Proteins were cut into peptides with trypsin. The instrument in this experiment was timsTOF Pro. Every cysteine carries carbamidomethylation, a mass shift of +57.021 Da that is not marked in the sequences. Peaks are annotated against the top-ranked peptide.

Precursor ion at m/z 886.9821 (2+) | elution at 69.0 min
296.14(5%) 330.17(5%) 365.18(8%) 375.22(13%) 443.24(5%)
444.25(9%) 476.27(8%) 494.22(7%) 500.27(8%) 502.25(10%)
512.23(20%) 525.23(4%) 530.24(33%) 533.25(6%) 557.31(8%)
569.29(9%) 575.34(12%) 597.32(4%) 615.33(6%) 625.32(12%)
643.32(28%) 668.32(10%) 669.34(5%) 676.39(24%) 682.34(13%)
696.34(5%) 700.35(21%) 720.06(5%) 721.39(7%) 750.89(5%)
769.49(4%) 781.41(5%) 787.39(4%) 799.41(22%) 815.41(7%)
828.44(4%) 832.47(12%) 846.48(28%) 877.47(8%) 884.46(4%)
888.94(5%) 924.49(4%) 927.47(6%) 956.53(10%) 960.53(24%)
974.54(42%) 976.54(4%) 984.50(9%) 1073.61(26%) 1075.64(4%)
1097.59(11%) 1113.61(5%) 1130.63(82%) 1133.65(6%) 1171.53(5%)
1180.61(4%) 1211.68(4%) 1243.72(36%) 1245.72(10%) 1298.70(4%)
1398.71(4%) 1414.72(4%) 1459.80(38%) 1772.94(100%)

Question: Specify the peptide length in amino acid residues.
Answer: A total of 17 residues.

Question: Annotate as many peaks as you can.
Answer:
  375.22 y3
  476.27 y4
  575.34 y5
  676.39 y6
  846.48 y8
  974.54 y9
  1073.61 y10
  1130.63 y11
  1243.72 y12
  1459.80 y14
  530.24 b5
  643.32 b6
  700.35 b7
  799.41 b8
  927.47 b9
  984.50 b10
  1097.59 b11
  956.53 y9-18
  1113.61 y11-17
  557.31 y11-17^2
  721.39 y14-18^2
  512.23 b5-18
  625.32 b6-18
  682.34 b7-18
  781.41 b8-18
  1180.61 b12-18
  502.25 a5
  615.33 a6
  443.24 int LSEI

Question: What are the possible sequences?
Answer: EALSEIGVQGITVTEVK - 99%

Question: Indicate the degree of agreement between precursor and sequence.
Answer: By calculation the m/z is 886.9856, which means an error of -4.0 ppm.

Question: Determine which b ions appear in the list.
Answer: b5, b6, b7, b8, b9, b10 and b11.

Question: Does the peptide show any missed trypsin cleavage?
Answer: None.

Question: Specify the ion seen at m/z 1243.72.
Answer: m/z 1243.72, ion y12, the last 12 residues (IGVQGITVTEVK), charge 1+.